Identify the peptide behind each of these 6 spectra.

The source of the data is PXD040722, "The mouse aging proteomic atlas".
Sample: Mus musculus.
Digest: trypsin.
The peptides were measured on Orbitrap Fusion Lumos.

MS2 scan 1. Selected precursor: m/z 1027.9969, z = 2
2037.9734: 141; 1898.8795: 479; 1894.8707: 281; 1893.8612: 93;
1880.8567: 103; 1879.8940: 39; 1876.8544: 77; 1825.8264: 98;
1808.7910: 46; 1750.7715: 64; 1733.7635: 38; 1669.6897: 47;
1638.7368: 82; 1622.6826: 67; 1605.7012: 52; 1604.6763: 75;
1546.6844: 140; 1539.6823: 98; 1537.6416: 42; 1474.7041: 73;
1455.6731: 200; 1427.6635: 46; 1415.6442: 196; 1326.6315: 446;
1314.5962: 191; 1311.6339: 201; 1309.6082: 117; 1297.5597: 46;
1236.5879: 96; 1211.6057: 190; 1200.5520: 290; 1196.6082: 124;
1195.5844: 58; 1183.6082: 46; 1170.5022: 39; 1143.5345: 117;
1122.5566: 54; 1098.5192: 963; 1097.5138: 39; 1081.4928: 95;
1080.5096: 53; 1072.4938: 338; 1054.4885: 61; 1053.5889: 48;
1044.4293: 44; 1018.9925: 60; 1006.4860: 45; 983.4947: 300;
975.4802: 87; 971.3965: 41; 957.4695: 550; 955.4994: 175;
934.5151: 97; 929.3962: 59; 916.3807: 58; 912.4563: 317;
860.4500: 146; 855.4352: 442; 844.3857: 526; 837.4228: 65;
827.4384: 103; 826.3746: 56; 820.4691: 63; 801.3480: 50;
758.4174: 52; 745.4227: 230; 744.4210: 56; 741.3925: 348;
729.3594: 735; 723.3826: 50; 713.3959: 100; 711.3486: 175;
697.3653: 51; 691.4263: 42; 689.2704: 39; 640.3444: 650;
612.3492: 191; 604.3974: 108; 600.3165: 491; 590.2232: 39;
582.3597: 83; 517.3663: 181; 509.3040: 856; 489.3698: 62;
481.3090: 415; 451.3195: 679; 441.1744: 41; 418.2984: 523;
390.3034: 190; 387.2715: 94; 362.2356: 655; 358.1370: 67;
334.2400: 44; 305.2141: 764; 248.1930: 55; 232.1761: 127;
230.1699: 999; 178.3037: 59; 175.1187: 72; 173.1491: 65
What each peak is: 451.3195 [y1 +K[+304.2071]] | 600.3165 [y2 +C[+45.9877]] | 729.3594 [y3 +E] | 844.3857 [y4 +D] | 957.4695 [y5 +I] | 1072.4938 [y6 +D] | 1143.5345 [y7 +A] | 1200.5520 [y8 +G] | 1314.5962 [y9 +N] | 1415.6442 [y10 +T] | 1546.6844 [y11 +M] | 362.2356 [b1 +[+304.2071]-G] | 509.3040 [b2 +F] | 640.3444 [b3 +M] | 741.3925 [b4 +T] | 855.4352 [b5 +N] | 912.4563 [b6 +G] | 983.4947 [b7 +A] | 1098.5192 [b8 +D] | 1211.6057 [b9 +I] | 1326.6315 [b10 +D] | 1455.6731 [b11 +E] | 1604.6763 [b12 +C[+45.9877]] | 711.3486 [y3-H2O] | 826.3746 [y4-H2O] | 1054.4885 [y6-H2O] | 1297.5597 [y9-NH3] | 723.3826 [b4-H2O] | 837.4228 [b5-H2O] | 1080.5096 [b8-H2O] | 1081.4928 [b8-NH3] | 1309.6082 [b10-NH3] | 334.2400 [a1] | 481.3090 [a2] | 612.3492 [a3] | 713.3959 [a4] | 827.4384 [a5] | 955.4994 [a7] | 1183.6082 [a9] | 1018.9925 [parent-H2O^2] | 358.1370 [int NGAD] | 305.2141 [intact tag]
Best hit: [+304.2071]-GFMTNGADIDEC[+45.9877]K[+304.2071] [strong, 90%]

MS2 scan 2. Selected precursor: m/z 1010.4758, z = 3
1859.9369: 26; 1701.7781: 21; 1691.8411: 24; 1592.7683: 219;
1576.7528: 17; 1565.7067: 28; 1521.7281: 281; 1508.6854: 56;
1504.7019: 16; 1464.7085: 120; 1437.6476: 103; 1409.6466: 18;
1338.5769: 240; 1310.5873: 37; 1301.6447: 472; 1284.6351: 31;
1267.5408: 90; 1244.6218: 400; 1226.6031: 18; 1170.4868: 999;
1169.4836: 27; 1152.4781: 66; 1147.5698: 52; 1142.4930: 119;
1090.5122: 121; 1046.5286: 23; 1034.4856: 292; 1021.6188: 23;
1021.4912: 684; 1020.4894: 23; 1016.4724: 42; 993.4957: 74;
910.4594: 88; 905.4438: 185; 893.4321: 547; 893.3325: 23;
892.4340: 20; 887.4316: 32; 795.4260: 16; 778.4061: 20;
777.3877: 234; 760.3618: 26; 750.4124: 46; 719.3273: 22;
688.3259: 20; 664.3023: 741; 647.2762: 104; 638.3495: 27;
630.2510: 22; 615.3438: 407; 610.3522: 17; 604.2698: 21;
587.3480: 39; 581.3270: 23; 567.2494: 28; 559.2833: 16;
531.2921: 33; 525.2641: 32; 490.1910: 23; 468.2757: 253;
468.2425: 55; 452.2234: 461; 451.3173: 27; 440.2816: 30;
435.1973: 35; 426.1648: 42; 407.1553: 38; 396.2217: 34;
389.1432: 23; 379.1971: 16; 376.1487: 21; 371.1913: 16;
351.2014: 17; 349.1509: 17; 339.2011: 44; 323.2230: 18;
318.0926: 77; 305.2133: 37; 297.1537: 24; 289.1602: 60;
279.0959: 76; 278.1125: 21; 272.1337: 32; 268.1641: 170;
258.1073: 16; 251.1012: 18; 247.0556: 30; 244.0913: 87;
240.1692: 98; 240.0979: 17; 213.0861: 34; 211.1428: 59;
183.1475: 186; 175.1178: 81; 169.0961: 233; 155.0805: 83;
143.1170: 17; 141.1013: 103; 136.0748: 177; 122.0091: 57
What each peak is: 175.1178 [y1 +R] | 289.1602 [y2 +N] | 452.2234 [y3 +Y] | 567.2494 [y4 +D] | 664.3023 [y5 +P] | 777.3877 [y6 +L] | 905.4438 [y7 +Q] | 1034.4856 [y8 +E] | 1147.5698 [y9 +I] | 1244.6218 [y10 +P] | 1301.6447 [y11 +G] | 1464.7085 [y12 +Y] | 1521.7281 [y13 +G] | 1592.7683 [y14 +A] | 1691.8411 [y15 +V] | 1859.9369 [y17 +PA] | 468.2757 [b1 +[+304.2071]-Y] | 615.3438 [b2 +F] | 778.4061 [b3 +Y] | 893.4321 [b4 +D] | 1021.4912 [b5 +Q] | 1170.4868 [b6 +C[+45.9877]] | 1267.5408 [b7 +P] | 1338.5769 [b8 +A] | 1437.6476 [b9 +V] | 1508.6854 [b10 +A] | 1565.7067 [b11 +G] | 272.1337 [y2-NH3] | 435.1973 [y3-NH3] | 647.2762 [y5-NH3] | 760.3618 [y6-NH3] | 887.4316 [y7-H2O] | 1016.4724 [y8-H2O] | 1226.6031 [y10-H2O] | 1504.7019 [y13-NH3] | 1152.4781 [b6-H2O] | 440.2816 [a1] | 587.3480 [a2] | 750.4124 [a3] | 993.4957 [a5] | 1142.4930 [a6] | 1310.5873 [a8] | 1409.6466 [a9] | 141.1013 [int PA-CO] | 155.0805 [int GP] | 169.0961 [int PA] | 183.1475 [int PI-CO] | 211.1428 [int PI] | 213.0861 [int PD] | 240.0979 [int EQ-H2O] | 244.0913 [int DQ] | 247.0556 [int C[+45.9877]P] | 251.1012 [int YD-CO] | 258.1073 [int EQ] | 268.1641 [int PAV] | 278.1125 [int YN] | 279.0959 [int YD] | 318.0926 [int C[+45.9877]PA] | 339.2011 [int QLP] | 349.1509 [int AGYG] | 371.1913 [int IEQ] | 376.1487 [int PDY] | 396.2217 [int PAVAG] | 407.1553 [int YDQ] | 426.1648 [int FYD] | 468.2425 [int PIEQ] | 490.1910 [int PDYN] | 559.2833 [int PAVAGY] | 581.3270 [int PIEQL] | 136.0748 [imm(Y)] | 305.2133 [intact tag]
Best hit: [+304.2071]-YFYDQC[+45.9877]PAVAGYGPIEQLPDYNR [strong, 90%]

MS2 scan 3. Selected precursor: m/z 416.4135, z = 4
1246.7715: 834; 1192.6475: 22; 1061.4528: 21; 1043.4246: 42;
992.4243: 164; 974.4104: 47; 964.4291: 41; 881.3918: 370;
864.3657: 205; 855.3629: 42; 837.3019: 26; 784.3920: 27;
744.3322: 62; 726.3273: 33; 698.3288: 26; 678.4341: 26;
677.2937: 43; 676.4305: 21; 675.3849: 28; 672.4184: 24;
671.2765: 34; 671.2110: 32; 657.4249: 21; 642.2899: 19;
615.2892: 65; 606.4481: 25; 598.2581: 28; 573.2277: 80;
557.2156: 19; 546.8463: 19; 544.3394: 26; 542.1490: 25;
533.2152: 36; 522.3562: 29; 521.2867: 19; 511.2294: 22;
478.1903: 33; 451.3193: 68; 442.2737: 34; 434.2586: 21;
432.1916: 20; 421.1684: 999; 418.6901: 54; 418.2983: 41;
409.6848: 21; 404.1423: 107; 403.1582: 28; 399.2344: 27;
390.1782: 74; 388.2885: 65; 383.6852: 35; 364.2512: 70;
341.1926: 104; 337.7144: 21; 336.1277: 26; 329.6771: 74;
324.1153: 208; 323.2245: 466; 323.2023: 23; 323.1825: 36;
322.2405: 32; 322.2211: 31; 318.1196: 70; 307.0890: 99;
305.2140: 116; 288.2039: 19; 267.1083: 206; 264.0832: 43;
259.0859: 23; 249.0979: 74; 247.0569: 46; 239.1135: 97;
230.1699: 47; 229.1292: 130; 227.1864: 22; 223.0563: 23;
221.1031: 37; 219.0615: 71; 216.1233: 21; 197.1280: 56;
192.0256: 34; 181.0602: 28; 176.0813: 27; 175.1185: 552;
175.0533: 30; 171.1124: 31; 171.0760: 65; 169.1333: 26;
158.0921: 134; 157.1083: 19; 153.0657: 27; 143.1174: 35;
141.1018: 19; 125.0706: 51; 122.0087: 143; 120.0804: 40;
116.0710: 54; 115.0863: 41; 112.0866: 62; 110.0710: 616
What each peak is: 175.1185 [y1 +R] | 324.1153 [y2 +C[+45.9877]] | 421.1684 [y3 +P] | 671.2110 [y5 +C[+45.9877]T] | 442.2737 [b1 +[+304.2071]-H] | 329.6771 [b3^2 +ES] | 864.3657 [b5 +C[+45.9877]G] | 992.4243 [b6 +Q] | 157.1083 [y1-H2O] | 158.0921 [y1-NH3] | 307.0890 [y2-NH3] | 403.1582 [y3-H2O] | 404.1423 [y3-NH3] | 974.4104 [b6-H2O] | 964.4291 [a6] | 110.0710 [imm(H)] | 112.0866 [imm(R-NH3)] | 305.2140 [intact tag]
Best hit: [+304.2071]-HESC[+45.9877]GQC[+45.9877]TPC[+45.9877]R [strong, 90%]

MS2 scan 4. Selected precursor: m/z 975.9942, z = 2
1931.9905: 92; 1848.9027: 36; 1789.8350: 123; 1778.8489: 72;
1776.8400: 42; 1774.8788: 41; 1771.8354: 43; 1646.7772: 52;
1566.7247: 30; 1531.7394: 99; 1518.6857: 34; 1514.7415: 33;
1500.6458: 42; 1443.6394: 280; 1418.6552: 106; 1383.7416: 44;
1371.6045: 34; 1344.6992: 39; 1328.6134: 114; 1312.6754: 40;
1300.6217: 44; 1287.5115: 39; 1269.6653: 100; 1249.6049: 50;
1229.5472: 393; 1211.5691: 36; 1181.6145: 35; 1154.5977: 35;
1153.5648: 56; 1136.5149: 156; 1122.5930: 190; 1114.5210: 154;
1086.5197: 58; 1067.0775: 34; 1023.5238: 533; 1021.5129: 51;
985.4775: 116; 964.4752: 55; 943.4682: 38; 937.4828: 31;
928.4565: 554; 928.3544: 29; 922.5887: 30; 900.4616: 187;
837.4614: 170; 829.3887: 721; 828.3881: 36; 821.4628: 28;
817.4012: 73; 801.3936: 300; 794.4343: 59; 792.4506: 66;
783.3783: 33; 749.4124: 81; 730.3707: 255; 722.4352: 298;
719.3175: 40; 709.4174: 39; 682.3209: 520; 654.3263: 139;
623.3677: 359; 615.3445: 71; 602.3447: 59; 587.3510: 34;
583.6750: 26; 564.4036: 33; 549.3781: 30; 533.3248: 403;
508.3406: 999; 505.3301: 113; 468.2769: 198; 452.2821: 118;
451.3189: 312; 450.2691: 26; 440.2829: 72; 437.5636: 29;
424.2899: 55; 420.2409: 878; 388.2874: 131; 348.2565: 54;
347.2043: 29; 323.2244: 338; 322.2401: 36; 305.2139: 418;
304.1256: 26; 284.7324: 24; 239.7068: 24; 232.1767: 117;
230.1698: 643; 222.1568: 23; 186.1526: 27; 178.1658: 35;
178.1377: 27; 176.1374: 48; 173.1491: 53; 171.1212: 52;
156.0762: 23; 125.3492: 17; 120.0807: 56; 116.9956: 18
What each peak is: 451.3189 [y1 +K[+304.2071]] | 508.3406 [y2 +G] | 623.3677 [y3 +D] | 722.4352 [y4 +V] | 837.4614 [y5 +D] | 1023.5238 [y7 +GE] | 1122.5930 [y8 +V] | 1269.6653 [y9 +F] | 1418.6552 [y10 +C[+45.9877]] | 1531.7394 [y11 +L] | 420.2409 [b1 +[+304.2071]-D] | 533.3248 [b2 +L] | 682.3209 [b3 +C[+45.9877]] | 829.3887 [b4 +F] | 928.4565 [b5 +V] | 985.4775 [b6 +G] | 1114.5210 [b7 +E] | 1229.5472 [b8 +D] | 1328.6134 [b9 +V] | 1443.6394 [b10 +D] | 505.3301 [a2] | 654.3263 [a3] | 801.3936 [a4] | 900.4616 [a5] | 1086.5197 [a7] | 1300.6217 [a9] | 120.0807 [imm(F)] | 305.2139 [intact tag]
Best hit: [+304.2071]-DLC[+45.9877]FVGEDVDGK[+304.2071] [strong, 90%]

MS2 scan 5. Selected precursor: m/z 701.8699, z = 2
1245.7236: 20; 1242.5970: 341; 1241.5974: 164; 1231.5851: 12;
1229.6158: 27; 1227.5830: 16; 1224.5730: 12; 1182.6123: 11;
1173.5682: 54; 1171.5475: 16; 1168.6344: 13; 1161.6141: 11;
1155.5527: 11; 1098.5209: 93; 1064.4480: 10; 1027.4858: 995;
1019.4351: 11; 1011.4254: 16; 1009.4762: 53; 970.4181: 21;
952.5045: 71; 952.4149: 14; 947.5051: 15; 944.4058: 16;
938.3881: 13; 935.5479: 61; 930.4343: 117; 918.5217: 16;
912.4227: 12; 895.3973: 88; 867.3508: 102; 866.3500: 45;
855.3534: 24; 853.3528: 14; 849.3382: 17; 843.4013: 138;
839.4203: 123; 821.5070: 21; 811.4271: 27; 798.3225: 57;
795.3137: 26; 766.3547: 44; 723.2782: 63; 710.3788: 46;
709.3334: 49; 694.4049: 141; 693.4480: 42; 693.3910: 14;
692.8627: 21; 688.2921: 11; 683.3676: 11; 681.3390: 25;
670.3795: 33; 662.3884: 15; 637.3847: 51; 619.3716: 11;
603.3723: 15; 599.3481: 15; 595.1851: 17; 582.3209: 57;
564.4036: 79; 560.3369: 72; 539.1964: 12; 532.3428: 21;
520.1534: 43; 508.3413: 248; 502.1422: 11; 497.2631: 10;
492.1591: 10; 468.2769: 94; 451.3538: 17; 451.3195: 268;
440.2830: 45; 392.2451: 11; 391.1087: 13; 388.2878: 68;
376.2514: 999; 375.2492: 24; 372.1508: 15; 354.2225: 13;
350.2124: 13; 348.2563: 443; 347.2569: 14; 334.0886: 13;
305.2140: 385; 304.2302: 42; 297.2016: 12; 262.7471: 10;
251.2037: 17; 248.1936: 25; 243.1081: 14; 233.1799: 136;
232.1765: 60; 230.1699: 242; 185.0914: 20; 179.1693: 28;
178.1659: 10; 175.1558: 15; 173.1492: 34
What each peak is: 451.3195 [y1 +K[+304.2071]] | 508.3413 [y2 +G] | 637.3847 [y3 +E] | 694.4049 [y4 +G] | 843.4013 [y5 +C[+45.9877]] | 930.4343 [y6 +S] | 1027.4858 [y7 +P] | 376.2514 [b1 +[+304.2071]-A] | 560.3369 [b3 +PS] | 709.3334 [b4 +C[+45.9877]] | 766.3547 [b5 +G] | 895.3973 [b6 +E] | 952.4149 [b7 +G] | 619.3716 [y3-H2O] | 912.4227 [y6-H2O] | 1009.4762 [y7-H2O] | 348.2563 [a1] | 532.3428 [a3] | 681.3390 [a4] | 692.8627 [parent-H2O^2] | 185.0914 [int PS] | 334.0886 [int PSC[+45.9877]] | 391.1087 [int PSC[+45.9877]G] | 520.1534 [int PSC[+45.9877]GE] | 305.2140 [intact tag]
Best hit: [+304.2071]-APSC[+45.9877]GEGK[+304.2071] [strong, 90%]

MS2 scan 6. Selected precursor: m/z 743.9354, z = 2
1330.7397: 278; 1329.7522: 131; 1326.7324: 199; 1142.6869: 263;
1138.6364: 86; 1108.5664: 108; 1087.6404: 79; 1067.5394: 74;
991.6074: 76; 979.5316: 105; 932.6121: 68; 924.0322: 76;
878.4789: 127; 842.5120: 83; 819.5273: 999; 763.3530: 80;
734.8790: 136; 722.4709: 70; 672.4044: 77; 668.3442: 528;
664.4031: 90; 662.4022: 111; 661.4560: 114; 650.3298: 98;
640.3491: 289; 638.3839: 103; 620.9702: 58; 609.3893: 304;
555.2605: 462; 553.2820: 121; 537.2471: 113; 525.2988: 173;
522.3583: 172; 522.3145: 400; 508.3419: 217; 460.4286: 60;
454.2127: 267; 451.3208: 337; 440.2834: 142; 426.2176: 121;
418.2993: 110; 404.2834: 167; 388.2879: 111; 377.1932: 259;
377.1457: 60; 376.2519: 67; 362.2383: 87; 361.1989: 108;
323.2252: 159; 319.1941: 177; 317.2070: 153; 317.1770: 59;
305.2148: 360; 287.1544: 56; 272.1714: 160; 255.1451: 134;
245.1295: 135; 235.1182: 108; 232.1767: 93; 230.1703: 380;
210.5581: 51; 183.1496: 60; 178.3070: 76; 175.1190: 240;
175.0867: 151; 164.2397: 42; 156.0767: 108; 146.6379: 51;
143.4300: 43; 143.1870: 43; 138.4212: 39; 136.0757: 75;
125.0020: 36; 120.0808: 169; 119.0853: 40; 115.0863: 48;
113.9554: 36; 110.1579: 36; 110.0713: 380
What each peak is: 451.3208 [y1 +K[+304.2071]] | 508.3419 [y2 +G] | 609.3893 [y3 +T] | 722.4709 [y4 +L] | 819.5273 [y5 +P] | 932.6121 [y6 +L] | 454.2127 [b1 +[+304.2071]-C[+45.9877]] | 555.2605 [b2 +T] | 668.3442 [b3 +L] | 878.4789 [b5 +PL] | 979.5316 [b6 +T] | 537.2471 [b2-H2O] | 650.3298 [b3-H2O] | 426.2176 [a1] | 640.3491 [a3] | 305.2148 [intact tag]
Best hit: [+304.2071]-C[+45.9877]TLPLTGK[+304.2071] [strong, 90%]